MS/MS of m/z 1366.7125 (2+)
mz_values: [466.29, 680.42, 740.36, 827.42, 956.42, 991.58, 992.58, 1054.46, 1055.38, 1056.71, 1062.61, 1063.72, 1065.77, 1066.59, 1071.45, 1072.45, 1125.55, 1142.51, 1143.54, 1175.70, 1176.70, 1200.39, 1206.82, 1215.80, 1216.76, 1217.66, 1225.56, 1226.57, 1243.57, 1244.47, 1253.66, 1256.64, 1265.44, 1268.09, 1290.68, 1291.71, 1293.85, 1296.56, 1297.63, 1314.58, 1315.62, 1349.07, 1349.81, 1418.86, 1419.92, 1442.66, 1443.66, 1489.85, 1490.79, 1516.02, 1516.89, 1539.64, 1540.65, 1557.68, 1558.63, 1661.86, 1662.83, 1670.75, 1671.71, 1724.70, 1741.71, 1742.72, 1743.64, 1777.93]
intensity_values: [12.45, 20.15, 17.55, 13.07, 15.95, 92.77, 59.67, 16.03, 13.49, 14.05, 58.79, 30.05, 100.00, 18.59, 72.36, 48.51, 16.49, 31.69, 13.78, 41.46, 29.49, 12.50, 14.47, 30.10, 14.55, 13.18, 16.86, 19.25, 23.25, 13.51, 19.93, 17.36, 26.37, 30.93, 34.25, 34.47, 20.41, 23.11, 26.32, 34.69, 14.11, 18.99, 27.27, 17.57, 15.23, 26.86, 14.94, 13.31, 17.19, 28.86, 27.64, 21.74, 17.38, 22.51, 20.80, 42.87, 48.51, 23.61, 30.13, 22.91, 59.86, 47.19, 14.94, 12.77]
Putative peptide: N[+0.9840]LFLNHSEN[+0.9840]ATAKDIAPTLTLYVGK
Estimated probability: 0.50
Other candidates: NLFLN[+0.9840]HSEN[+0.9840]ATAKDIAPTLTLYVGK, probability 0.45
The fragments leave the site open.
Peak assignments, taking the likeliest candidate: y4 at 466.29; y6 at 680.42; y9 at 991.58; y10 at 1062.61; y11 at 1175.70; y12 at 1290.68; y13 at 1418.86; y14 at 1489.85; y16 at 1661.86; y20^2+ at 1065.77; b6 at 740.36; b7 at 827.42; b8 at 956.42; b9 at 1071.45; b10 at 1142.51; b11 at 1243.57; b12 at 1314.58; b13 at 1442.66; b14 at 1557.68; b15 at 1670.75; b16 at 1741.71; b22^2+ at 1215.80; b24^2+ at 1293.85; y20-18^2+ at 1056.71; b9-17 at 1054.46; b10-17 at 1125.55; b11-18 at 1225.56; b11-17 at 1226.57; b12-18 at 1296.56; b12-17 at 1297.63; b14-18 at 1539.64; b16-17 at 1724.70; y9 iso1 at 992.58; b9-17 iso1 at 1055.38; y10 iso1 at 1063.72; b9 iso1 at 1072.45; b10 iso1 at 1143.54; y11 iso1 at 1176.70; b11 iso1 at 1244.47; y12 iso1 at 1291.71; b12 iso1 at 1315.62; y13 iso1 at 1419.92; b13 iso1 at 1443.66; b14 iso1 at 1558.63; y16 iso1 at 1662.83; b15 iso1 at 1671.71; b16 iso1 at 1742.72

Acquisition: Source organism: Homo sapiens. Conditions of this sample: method: Orbitrap Fusion Lumos, trypsin digest, CID. The peptides come from proteins digested with trypsin. The data were collected using CID fragmentation. MS2 resolution: low (0.5 m/z tolerance).